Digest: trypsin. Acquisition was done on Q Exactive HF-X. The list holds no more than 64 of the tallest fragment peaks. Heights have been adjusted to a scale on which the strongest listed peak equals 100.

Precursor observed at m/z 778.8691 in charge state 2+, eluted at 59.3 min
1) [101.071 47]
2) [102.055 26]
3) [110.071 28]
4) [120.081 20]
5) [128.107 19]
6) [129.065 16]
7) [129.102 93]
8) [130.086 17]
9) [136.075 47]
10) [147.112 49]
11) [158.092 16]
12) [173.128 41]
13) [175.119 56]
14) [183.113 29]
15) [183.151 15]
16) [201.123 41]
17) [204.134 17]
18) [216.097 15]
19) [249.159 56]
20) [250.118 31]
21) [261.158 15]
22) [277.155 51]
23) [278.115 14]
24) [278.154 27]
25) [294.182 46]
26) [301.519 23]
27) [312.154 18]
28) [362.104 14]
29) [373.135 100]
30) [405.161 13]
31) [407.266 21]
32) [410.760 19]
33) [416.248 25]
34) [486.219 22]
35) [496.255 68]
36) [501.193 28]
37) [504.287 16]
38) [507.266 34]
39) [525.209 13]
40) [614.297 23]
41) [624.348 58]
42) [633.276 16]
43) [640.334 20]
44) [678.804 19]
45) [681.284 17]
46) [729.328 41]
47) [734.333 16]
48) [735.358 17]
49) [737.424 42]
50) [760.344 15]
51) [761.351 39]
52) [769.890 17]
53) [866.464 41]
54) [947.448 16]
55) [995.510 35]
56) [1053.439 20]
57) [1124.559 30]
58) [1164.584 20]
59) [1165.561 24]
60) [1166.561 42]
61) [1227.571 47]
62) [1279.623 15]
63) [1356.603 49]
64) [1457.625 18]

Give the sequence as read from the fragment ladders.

The precursor's neutral mass is 1555.724 Da, given m/z 778.8691 and charge 2+.

The y-ion series, read from the C-terminus, with a start of 19.018 (water plus a proton):
y1 175.119: +156.101 = R
y? 496.255: +321.136 = a gap of unknown composition
y? 624.348: +128.093 = K
y? 737.424: +113.076 = L/I
y? 866.464: +129.040 = E
y? 995.510: +129.046 = E
y? 1124.559: +129.049 = E
y? 1227.571: +103.012 = C
y? 1356.603: +129.032 = E
How far from the last y ion to MH+? 200.13 = a gap that fits L/I + S, or T + V (order open)

So far the sequence reads (200.13 Da)ECEEELK(321.136 Da)R, with masses in place of the unread parts. Any L could be I.

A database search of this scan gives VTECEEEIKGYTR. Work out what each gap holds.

Gap 200.13 -> VT (200.116)
Gap 321.136 -> GYT (321.132)
Calculated mass 1555.719 Da; observed 1555.724 Da.

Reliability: 99%
What each peak is: 496.26 y4; 624.35 y5; 175.12 y1; 1356.60 y11; 136.08 imm. Y; 1227.57 y10; 737.42 y6; 173.13 a2; 201.12 b2; 866.46 y7; 729.33 y12++; 995.51 y8; 1124.56 y9; 183.11 b2-H2O; 102.06 imm. E; 614.30 y10++; 678.80 y11++; 312.15 b3-H2O; 158.09 y1-NH3; 362.10 internal ECE